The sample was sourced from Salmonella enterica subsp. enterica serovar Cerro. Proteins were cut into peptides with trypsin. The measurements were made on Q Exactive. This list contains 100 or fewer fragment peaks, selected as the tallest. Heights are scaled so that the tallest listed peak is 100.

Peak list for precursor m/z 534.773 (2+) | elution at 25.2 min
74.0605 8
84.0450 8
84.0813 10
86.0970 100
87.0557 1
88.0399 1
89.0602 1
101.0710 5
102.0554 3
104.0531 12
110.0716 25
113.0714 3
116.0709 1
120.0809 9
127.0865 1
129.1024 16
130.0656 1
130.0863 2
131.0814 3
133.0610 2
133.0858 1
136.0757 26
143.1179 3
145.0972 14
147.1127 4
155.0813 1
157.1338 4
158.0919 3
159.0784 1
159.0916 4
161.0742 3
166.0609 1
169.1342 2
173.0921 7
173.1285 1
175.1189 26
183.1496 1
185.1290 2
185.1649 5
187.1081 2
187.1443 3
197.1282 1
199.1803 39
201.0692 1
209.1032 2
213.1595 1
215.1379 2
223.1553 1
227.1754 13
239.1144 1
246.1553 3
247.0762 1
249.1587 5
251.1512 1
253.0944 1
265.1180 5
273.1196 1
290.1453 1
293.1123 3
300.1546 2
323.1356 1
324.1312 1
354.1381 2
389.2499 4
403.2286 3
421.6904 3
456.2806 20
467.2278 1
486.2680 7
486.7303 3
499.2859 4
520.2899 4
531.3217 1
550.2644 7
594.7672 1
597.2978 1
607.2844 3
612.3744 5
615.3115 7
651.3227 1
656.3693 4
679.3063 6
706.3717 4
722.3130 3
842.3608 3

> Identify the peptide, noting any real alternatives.
  LLYEM[Oxidation]IDR [0.99]

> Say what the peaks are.
y1 +R: 175.1189
y2 +D: 290.1453
y3 +I: 403.2286
y4 +M[Oxidation]: 550.2644
y5 +E: 679.3063
y6 +Y: 842.3608
y6^2: 421.6904
b2 +LL: 227.1754
y1-17: 158.0919
y2-17: 273.1196
y4-64: 486.2680
y5-64: 615.3115
a2: 199.1803
YE-28 internal: 265.1180
YE internal: 293.1123
E-18 immonium: 84.0450
L/I immonium: 86.0970
D immonium: 88.0399
E immonium: 102.0554
M immonium: 104.0531
Y immonium: 136.0757